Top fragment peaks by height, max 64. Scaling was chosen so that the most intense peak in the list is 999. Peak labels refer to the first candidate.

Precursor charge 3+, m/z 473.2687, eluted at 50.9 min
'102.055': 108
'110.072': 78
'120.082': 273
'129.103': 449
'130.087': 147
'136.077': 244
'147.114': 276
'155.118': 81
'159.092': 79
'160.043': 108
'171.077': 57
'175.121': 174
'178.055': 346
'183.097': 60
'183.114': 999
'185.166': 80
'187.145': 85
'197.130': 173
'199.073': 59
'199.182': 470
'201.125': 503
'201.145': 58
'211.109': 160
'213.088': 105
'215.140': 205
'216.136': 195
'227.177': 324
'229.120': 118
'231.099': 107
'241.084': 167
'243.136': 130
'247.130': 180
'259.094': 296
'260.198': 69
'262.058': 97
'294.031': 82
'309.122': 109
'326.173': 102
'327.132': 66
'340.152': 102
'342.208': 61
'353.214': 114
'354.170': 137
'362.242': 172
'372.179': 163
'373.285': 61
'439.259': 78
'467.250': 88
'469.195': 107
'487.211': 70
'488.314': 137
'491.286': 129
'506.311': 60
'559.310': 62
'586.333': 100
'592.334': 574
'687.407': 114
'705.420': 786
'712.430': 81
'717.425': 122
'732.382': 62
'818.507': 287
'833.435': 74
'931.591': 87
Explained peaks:
y1	147.114
y3	362.242
y4	491.286
y5	592.334
y6	705.420
y6^2	353.214
y7	818.507
y8	931.591
b2	229.120
b4	487.211
y1-18	129.103
y1-17	130.087
y6-18	687.407
y10-18^2	586.333
b2-18	211.109
b3-18	340.152
b4-18	469.195
a1	102.055
a2	201.125
internal EEL-18	354.170
internal EEL	372.179
Sequence: EVEELILTESKK
Confidence in the match: confident
Monoisotopic mass: 1416.7712 Da
Share of listed intensity explained: 42%
From protein: Apoptosis inhibitor 5 (API5, Q9BZZ5)
Protein positions: 170-181
Organism: Homo sapiens
Residues the ladder does not order: E1-V2, S10-K11

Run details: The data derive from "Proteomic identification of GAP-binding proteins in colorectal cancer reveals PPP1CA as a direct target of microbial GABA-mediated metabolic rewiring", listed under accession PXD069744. Sample organism: Homo sapiens. The study looks for proteins that bind glyceraldehyde-3-phosphate (GAP) in colorectal cancer cells, as part of work linking microbial GABA, TPI1-generated GAP and YAP signalling in obesity-associated colorectal cancer. RKO cell lysates were incubated with GAP or DMSO vehicle in a drug affinity responsive target stability (DARTS) experiment, with three replicates each, and analysed by label-free proteomics. Sample conditions: strain: RKO; material: cell lysate; health: colorectal cancer; treatment: glyceraldehyde 3-phosphate. Protease used: trypsin. Instrument: Orbitrap Fusion Lumos, HCD.